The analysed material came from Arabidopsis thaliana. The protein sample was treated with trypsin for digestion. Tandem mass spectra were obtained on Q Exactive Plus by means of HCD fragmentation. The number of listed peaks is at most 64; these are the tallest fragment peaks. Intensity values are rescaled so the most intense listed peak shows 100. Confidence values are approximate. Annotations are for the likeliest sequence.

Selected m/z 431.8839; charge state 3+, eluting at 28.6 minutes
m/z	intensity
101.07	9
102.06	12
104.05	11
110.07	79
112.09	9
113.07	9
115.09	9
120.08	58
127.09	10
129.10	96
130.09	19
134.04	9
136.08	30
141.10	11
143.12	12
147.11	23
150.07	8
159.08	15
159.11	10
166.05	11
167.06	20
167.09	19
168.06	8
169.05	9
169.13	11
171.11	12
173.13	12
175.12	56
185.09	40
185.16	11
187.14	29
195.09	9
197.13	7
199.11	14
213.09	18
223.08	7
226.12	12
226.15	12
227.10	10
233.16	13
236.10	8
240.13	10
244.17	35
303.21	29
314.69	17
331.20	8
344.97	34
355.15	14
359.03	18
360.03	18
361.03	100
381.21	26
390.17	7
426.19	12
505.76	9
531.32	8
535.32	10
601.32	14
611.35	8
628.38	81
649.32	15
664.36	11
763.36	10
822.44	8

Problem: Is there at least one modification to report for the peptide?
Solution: No modifications to list.

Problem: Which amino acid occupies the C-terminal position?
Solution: Arginine (R).

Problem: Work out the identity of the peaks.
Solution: 175.12 y1 +R, 303.21 y2 +K, 531.32 y4 +VE, 628.38 y5 +P, 314.69 y5++, 505.76 y9++, 213.09 b2 +DP, 611.35 y5-NH3, 185.09 a2, 226.12 int PAG, 102.06 imm. E, 104.05 imm. M, 110.07 imm. H, 112.09 imm. R-NH3

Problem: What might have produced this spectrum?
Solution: {"DPAGMGHPVEKR": 0.99}